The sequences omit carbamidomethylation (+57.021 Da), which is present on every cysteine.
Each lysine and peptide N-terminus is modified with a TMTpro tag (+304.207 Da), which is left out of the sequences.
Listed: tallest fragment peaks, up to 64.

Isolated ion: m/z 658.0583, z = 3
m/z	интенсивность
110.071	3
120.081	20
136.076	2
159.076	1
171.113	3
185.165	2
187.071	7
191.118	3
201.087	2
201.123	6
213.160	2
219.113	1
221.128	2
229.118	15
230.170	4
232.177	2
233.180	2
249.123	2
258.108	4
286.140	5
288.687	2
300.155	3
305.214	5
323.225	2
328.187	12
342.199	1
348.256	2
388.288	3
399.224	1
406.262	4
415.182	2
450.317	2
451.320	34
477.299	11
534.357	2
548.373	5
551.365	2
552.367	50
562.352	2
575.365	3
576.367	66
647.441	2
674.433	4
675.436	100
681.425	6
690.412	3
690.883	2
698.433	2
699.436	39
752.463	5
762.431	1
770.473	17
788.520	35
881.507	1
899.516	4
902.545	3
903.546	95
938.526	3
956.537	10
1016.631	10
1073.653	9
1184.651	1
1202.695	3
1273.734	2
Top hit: TAVVIDLGEAFTK
Chance of being right: 99%
Mods: only the fixed ones
Calculated monoisotopic mass: 1971.1538 Da
Precursor error: -0.4 ppm
Bonds covered: 12 of 12
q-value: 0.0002
Protein match: Actin related protein 10 (Actr10, A0A8I6A8R4)
Residues: 14-26
Protein's organism: Rattus norvegicus
Precursor neutral mass: 1971.153 Da
Matched peaks: 451.320 (y1+) | 552.367 (y2+) | 699.436 (y3+) | 770.473 (y4+) | 899.516 (y5+) | 956.537 (y6+) | 1184.651 (y8+) | 406.262 (b1+) | 477.299 (b2+) | 576.367 (b3+) | 675.436 (b4+) | 788.520 (b5+) | 903.546 (b6+) | 1016.631 (b7+) | 1073.653 (b8+) | 1202.695 (b9+) | 1273.734 (b10+) | 534.357 (y2-H2O+) | 681.425 (y3-H2O+) | 752.463 (y4-H2O+) | 881.507 (y5-H2O+) | 938.526 (y6-H2O+) | 548.373 (a3+) | 647.441 (a4+) | 159.076 (internal GE-CO) | 171.113 (internal AV) | 185.165 (internal VI-CO) | 187.071 (internal GE) | 191.118 (internal AF-CO) | 201.087 (internal EA) | 201.123 (internal ID-CO) | 213.160 (internal VI) | 219.113 (internal AF) | 221.128 (internal FT-CO) | 229.118 (internal ID) | 249.123 (internal FT) | 258.108 (internal GEA) | 286.140 (internal DLG) | 300.155 (internal LGE) | 328.187 (internal VID) | 342.199 (internal IDL) | 399.224 (internal IDLG) | 415.182 (internal DLGE) | 120.081 (imm. F) | 305.214 (cleaved tag)

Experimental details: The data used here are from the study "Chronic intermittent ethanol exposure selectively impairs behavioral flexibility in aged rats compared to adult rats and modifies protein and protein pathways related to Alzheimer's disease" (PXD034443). Sample source (organism): Rattus norvegicus. Experimental condition: material: hippocampus; time: aged (70 weeks old at start); tmt mix: ethanol gavage and water gavage rats; fraction: 10. The proteins were cleaved with trypsin. Acquired on Q Exactive HF.